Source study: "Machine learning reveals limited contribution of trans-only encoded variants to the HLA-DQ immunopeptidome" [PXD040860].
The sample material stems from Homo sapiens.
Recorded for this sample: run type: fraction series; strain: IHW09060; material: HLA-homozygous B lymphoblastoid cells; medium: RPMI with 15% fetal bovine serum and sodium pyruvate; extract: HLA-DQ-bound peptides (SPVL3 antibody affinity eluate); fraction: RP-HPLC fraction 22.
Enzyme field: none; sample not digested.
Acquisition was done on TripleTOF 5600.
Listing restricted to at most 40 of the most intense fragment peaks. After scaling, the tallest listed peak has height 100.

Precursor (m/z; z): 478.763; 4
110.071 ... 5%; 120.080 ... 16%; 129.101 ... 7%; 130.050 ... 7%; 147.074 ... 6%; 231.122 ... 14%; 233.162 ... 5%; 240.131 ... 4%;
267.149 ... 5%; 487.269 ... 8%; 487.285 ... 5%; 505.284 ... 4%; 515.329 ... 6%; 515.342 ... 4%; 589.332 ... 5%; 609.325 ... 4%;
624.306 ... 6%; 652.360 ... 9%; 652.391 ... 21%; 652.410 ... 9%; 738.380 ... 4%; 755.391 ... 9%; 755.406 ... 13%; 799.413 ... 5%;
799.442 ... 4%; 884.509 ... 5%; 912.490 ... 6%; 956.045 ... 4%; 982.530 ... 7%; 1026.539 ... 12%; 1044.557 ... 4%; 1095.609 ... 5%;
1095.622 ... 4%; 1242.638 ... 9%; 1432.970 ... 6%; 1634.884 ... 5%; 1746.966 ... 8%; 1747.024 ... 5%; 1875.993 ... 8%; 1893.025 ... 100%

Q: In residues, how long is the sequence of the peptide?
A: Residues: 15.

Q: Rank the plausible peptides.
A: EKKHFFINICHRVLQ
Assignment confidence: 0.99

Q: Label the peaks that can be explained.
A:
| m/z | ion |
|---|---|
| 110.071 | imm(H) |
| 120.080 | imm(F) |
| 130.050 | y1-17 |
| 147.074 | y1 |
| 240.131 | b2-18 |
| 505.284 | b4-18 |
| 515.329 | y4 |
| 589.332 | b14^3 |
| 652.360 | b5-18 |
| 652.391 | y5 |
| 738.380 | y6-17 |
| 755.391 | y6 |
| 799.413 | b6-18 |
| 912.490 | b7-18 |
| 982.530 | y8 |
| 1026.539 | b8-18 |
| 1044.557 | b8 |
| 1095.609 | y9 |
| 1242.638 | y10 |
| 1634.884 | b13-18 |